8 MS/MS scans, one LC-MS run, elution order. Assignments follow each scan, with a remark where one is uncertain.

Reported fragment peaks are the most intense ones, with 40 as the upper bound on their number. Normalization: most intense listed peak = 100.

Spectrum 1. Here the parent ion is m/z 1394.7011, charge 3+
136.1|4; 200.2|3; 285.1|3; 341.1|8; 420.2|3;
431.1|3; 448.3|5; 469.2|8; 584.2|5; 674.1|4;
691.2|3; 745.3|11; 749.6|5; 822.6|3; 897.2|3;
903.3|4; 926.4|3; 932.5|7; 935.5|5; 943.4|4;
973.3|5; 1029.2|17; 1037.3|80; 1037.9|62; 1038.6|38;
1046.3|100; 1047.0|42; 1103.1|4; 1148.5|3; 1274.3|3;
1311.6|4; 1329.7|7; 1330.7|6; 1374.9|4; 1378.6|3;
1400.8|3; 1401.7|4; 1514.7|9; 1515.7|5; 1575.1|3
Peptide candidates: {"ASSLEEEIETLKAENKPFGDVLKQLVMVLCSEENMQK isolated at M+2": "45%", "other": "55%"}
Neutral mass: 4181.081 Da (M+2 peak)
Explained peaks: 1037.3 (b(19)++); 341.1 (b(4)-H2O); 935.5 (b(17)++); 1311.6 (y(11)); 1401.7 (b(13))

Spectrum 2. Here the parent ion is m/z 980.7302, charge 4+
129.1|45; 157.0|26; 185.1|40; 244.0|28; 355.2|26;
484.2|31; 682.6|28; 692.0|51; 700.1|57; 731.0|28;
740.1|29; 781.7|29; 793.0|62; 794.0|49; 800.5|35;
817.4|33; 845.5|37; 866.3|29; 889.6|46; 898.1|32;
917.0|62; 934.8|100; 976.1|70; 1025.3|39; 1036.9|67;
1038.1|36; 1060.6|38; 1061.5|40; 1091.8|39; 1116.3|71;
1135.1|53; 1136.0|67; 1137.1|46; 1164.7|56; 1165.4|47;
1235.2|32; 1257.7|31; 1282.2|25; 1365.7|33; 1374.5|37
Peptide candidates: {"ALDQFKEEVIFSDKGYVVEHPTSQQETISEEHAK isolated at M+1": "60%", "ALDQFKEEVIFSDKGYVVEHPTSQQ[+0.9840]ETISEEHAK": "10%", "ALDQFKEEVIFSDKGYVVEHPTSQ[+0.9840]QETISEEHAK": "10%", "other": "20%"}
Neutral mass: 3918.892 Da (M+1 peak)
Explained peaks for the leading candidate: 917.0 (b(24)+++); 793.0 (y(14)++); 700.1 (y(6)); 1164.7 (y(30)+++); 1135.1 (y(20)++); 129.1 (y(1)-H2O); 185.1 (b(2)); 1025.3 (y(18)++); 1060.6 (b(9)); 1374.5 (b(24)++); 484.2 (y(4)); 355.2 (y(3)); 157.0 (a(2))

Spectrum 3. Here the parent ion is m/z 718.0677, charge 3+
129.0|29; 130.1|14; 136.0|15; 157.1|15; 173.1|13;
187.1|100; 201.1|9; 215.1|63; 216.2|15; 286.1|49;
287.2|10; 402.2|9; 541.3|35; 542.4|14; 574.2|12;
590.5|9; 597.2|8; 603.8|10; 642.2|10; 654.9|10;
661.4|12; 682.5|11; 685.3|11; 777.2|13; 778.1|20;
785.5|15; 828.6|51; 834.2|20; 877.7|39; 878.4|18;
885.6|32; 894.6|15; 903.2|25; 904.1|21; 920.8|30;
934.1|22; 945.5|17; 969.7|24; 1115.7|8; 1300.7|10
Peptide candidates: {"TLALSIATRPPATHT[+79.9663]PLLAK": "50%", "TLALSIATRPPAT[+79.9663]HTPLLAK": "30%", "TLALSIAT[+79.9663]RPPATHTPLLAK": "5%", "other": "15%"}
Localization is not certain.
Neutral mass: 2151.181 Da
Explained peaks for the leading candidate: 187.1 (a(2)); 215.1 (b(2)); 828.6 (y(16)-H3PO4++); 286.1 (b(3)); 877.7 (y(16)++); 541.3 (y(5)); 920.8 (y(18)-H3PO4++); 129.0 (y(1)-H2O); 969.7 (y(18)++); 934.1 (y(17)++); 834.2 (y(15)++); 542.4 (y(5) M+1); 682.5 (y(12)-H2O++); 201.1 (y(2)-NH3); 597.2 (b(12)++)

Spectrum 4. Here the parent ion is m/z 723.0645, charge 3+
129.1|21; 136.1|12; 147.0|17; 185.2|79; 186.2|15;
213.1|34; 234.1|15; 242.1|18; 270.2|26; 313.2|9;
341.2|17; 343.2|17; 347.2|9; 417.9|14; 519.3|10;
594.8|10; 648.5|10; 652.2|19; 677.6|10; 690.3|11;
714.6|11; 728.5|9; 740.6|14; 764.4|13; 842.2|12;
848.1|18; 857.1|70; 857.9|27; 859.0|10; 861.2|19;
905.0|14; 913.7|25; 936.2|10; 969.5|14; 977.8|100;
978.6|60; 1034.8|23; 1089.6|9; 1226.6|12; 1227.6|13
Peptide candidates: {"VLGAIGEATKHLDNLDTALSK isolated at M+1": "99%"}
Formula: C94H160N26O32; Intensity explained: 61%; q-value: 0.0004; Neutral mass: 2166.172 Da (M+1 peak)
Explained peaks: 977.8 (y(19)++); 185.2 (a(2)); 857.1 (y(16)++); 213.1 (b(2)); 270.2 (b(3)); 913.7 (y(17)++); 129.1 (y(1)-H2O); 652.2 (y(19)+++); 242.1 (a(3)); 341.2 (b(4)); 147.0 (y(1)); 234.1 (y(2)); 764.4 (y(14)++); 1226.6 (y(11)); 677.6 (y(12)++); 519.3 (y(5)); 1089.6 (y(10)); 313.2 (a(4)); 728.5 (y(13)++); 347.2 (y(3))

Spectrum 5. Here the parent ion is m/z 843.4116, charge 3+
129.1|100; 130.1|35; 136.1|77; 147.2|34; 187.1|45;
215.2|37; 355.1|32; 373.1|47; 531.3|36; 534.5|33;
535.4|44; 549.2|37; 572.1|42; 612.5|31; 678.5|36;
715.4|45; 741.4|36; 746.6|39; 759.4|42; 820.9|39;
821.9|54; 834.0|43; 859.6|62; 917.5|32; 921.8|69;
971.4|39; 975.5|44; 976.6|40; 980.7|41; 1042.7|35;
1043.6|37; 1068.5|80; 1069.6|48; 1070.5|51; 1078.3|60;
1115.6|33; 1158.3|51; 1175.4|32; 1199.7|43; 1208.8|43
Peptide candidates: {"LTGTATDCYKYLEPLYNDYRK isolated at M+1": "90%"}
Formula: C114H171N27O36S; Intensity explained: 33%; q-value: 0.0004; Neutral mass: 2527.213 Da (M+1 peak)
Explained peaks: 129.1 (y(1)-H2O); 1068.5 (y(8)); 136.1 (immonium Y); 1078.3 (y(17)++); 1069.6 (y(8) M+1); 373.1 (b(4)); 187.1 (a(2)); 971.4 (y(7)); 215.2 (b(2)); 1042.7 (y(16)++); 147.2 (y(1))

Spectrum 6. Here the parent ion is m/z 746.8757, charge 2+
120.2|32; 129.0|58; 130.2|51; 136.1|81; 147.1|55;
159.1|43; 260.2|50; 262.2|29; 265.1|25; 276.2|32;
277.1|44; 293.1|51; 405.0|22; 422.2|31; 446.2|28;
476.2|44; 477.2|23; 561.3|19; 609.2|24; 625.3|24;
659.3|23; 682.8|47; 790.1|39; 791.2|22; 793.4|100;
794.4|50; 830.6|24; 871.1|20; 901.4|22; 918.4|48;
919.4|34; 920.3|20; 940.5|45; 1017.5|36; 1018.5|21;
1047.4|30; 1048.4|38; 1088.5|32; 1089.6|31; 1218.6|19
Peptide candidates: {"GAFEAVKNDDWLK": "99%"}
Formula: C68H101N17O21; Intensity explained: 48%; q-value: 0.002; Neutral mass: 1491.737 Da
Explained peaks: 129.0 (b(2)); 147.1 (y(1)); 260.2 (y(2)); 918.4 (y(7)); 682.8 (y(11)++); 476.2 (b(5)); 159.1 (immonium W); 1017.5 (y(8)); 919.4 (y(7) M+1); 276.2 (b(3)); 120.2 (immonium F); 1088.5 (y(9)); 1047.4 (b(10)); 446.2 (y(3)); 609.2 (y(10)++); 659.3 (y(5)-NH3); 405.0 (b(4)); 901.4 (y(7)-NH3); 1018.5 (y(8) M+1); 561.3 (y(4))

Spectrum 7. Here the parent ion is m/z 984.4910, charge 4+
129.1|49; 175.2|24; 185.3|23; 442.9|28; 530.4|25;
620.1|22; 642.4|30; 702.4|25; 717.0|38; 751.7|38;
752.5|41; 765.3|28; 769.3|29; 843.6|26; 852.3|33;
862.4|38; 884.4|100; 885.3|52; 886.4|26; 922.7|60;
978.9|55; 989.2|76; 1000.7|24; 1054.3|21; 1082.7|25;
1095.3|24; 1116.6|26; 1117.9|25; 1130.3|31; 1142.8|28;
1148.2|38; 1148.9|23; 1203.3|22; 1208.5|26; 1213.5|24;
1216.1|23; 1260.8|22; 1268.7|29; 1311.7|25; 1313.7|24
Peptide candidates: {"AKGPFTTDSHQ[+0.9840]NFALSFQLTDVNTGASLTPHQTFVR": "35%", "AKGPFTTDSHQN[+0.9840]FALSFQLTDVNTGASLTPHQTFVR": "30%", "other": "35%"}
Localization is not certain.
Neutral mass: 3933.935 Da
Explained peaks for the leading candidate: 884.4 (y(7)); 978.9 (y(18)++); 885.3 (y(7) M+1); 129.1 (b(3)++); 752.5 (b(14)++); 717.0 (b(13)++); 852.3 (b(16)++); 769.3 (y(6)-H2O); 765.3 (y(14)++); 442.9 (y(7)++); 1116.6 (y(20)++); 1311.7 (b(24)++); 1313.7 (y(12)); 175.2 (y(1))

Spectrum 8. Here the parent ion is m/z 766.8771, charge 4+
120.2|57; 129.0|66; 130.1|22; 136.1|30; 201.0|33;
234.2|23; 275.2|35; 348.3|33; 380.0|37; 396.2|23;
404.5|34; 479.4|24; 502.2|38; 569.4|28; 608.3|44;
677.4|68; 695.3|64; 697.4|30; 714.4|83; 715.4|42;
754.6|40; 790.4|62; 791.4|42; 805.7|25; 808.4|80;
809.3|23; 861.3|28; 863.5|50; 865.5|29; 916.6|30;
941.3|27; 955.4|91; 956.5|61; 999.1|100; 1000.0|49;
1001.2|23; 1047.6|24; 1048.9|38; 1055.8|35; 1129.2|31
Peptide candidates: {"HNQVESIFLSAIDLYGHQFC[+47.9847]PDNLKK": "85%", "other": "15%"}
Formula: C136H206N36O43S; Intensity explained: 68%; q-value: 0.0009; Neutral mass: 3063.479 Da
Explained peaks: 999.1 (y(17)++); 955.4 (b(8) or y(16)++); 714.4 (y(6)); 808.4 (b(7)); 129.0 (y(1)-H2O); 695.3 (b(6)); 790.4 (b(7)-H2O); 120.2 (immonium F); 863.5 (y(14)++); 608.3 (b(5)); 715.4 (y(6) M+1); 502.2 (y(4)); 380.0 (b(3)); 1055.8 (y(18)++); 275.2 (y(2)); 348.3 (b(6)++); 1129.2 (y(19)++); 136.1 (immonium Y); 697.4 (y(6)-NH3); 865.5 (y(7)); 569.4 (b(10)-H2O++); 805.7 (y(13)++); 479.4 (b(4)); 234.2 (b(2)-H2O); 809.3 (b(7) M+1)

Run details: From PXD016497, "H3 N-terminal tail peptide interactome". Sample species: Xenopus laevis. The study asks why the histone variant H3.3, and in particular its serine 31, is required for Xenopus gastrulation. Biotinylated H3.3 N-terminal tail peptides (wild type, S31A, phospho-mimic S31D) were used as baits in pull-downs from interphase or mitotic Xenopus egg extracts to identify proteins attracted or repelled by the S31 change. Sample details: material: egg extract; extract: biotinylated H3.3 N-terminal tail peptide pull-down, streptavidin beads. Digestion protease: trypsin. The fragmentation method was HCD, and the measurements were made on Orbitrap Fusion. Low-resolution MS/MS; allow 0.5 m/z on fragment masses.